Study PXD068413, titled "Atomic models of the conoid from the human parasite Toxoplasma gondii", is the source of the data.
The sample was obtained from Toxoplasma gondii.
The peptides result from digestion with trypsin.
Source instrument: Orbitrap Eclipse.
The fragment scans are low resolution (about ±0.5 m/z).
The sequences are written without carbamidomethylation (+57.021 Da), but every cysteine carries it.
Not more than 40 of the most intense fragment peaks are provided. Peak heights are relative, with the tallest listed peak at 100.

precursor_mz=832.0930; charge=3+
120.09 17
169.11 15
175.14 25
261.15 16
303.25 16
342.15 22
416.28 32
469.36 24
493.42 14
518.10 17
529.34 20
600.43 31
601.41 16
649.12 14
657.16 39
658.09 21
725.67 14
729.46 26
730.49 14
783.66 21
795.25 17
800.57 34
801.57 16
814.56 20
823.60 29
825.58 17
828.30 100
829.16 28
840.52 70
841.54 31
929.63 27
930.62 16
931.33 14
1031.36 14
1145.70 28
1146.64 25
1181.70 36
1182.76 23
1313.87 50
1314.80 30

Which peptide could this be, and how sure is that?
1. NPPALSPYPPFPASEEAEAILQR - 99%

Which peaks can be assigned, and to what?
175.14 y1, 303.25 y2, 416.28 y3, 529.34 y4, 600.43 y5, 729.46 y6, 800.57 y7, 929.63 y8, 1145.70 y10, 1313.87 y12, 657.16 y12^2, 828.30 y15^2, 493.42 b5, 840.52 b8, 469.36 b9^2, 518.10 b10^2, 1181.70 b11, 783.66 b15^2, 1031.36 b20-H2O^2, 120.09 immonium F, 601.41 y5 M+1, 730.49 y6 M+1, 801.57 y7 M+1, 841.54 b8 M+1, 930.62 y8 M+1, 1146.64 y10 M+1, 1182.76 b11 M+1, 1314.80 y12 M+1

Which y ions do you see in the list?
y1, y2, y3, y4, y5, y6, y7, y8, y10, y12 and y15.

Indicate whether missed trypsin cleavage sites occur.
Missed sites: 0.